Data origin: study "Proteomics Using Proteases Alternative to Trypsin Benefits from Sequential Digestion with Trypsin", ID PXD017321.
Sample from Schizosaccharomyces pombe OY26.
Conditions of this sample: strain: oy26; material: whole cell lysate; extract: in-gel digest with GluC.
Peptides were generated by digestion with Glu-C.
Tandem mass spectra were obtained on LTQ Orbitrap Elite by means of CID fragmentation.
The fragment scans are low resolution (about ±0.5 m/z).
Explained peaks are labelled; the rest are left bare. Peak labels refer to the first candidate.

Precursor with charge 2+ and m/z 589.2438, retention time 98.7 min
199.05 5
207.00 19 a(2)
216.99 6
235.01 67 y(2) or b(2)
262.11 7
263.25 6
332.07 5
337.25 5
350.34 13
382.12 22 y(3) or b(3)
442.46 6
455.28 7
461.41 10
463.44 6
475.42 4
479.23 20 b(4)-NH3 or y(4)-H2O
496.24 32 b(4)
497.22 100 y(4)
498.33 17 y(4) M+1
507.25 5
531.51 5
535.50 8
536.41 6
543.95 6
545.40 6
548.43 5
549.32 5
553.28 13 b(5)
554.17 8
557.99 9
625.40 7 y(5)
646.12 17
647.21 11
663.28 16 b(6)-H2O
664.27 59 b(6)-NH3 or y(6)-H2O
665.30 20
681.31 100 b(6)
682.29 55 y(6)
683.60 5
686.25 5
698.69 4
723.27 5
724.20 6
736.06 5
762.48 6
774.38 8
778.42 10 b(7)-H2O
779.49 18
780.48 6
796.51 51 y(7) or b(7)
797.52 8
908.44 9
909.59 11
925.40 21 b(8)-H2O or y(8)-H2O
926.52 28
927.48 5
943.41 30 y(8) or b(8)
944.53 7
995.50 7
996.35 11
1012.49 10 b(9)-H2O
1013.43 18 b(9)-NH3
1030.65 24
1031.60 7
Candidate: SFFNGQDFSE
Match confidence: 0.99
Modifications: none; Chemical formula: C53H68N12O19; Calculated monoisotopic mass: 1176.4724 Da; Precursor error: +0.6 ppm; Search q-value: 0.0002; Organism: Schizosaccharomyces pombe; Residues whose order the peaks leave open: S1-N4, D7-E10